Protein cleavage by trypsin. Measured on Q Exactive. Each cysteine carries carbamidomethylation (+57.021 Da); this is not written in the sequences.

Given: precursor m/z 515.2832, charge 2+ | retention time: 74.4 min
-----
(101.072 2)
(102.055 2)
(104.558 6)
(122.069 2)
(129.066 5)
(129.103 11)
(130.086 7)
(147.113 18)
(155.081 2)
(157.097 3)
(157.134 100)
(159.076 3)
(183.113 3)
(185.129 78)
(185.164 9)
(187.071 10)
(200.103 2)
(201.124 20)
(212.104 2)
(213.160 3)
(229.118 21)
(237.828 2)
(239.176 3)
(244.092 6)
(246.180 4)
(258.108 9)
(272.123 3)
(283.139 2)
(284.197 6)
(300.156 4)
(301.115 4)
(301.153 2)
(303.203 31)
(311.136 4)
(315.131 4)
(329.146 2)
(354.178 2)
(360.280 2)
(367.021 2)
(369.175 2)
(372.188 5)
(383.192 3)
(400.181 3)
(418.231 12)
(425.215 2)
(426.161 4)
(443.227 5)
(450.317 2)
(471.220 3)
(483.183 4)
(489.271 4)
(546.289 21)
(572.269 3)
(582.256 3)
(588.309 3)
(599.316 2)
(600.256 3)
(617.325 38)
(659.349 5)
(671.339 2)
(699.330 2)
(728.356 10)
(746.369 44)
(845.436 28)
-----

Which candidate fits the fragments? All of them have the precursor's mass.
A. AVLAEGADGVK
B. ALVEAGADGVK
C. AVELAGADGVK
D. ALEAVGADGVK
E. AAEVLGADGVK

B fits best. The counts of b and y ions that match are 8 for A, 11 for B, 8 for C, 8 for D and 7 for E.

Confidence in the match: confident, 99%
Peak assignments: 101.072 [int AG-CO] | 102.055 [E immonium] | 129.066 [int AG] | 129.103 [y1-H2O] | 130.086 [y1-NH3] | 147.113 [y1] | 157.097 [int GV] | 157.134 [a2] | 159.076 [int AD-CO] | 185.129 [b2] | 185.164 [int LV-CO] | 187.071 [int AD] | 200.103 [int AGA] | 201.124 [int VE-CO] | 213.160 [int LV] | 229.118 [int VE] | 244.092 [int GAD] | 246.180 [y2] | 258.108 [int EAG] | 272.123 [int DGV] | 284.197 [b3] | 300.156 [int VEA] | 301.115 [int GADG] | 303.203 [y3] | 315.131 [int AGAD] | 329.146 [int EAGA] | 418.231 [y4] | 489.271 [y5] | 546.289 [y6] | 599.316 [y7-H2O] | 617.325 [y7] | 728.356 [y8-H2O] | 746.369 [y8] | 845.436 [y9]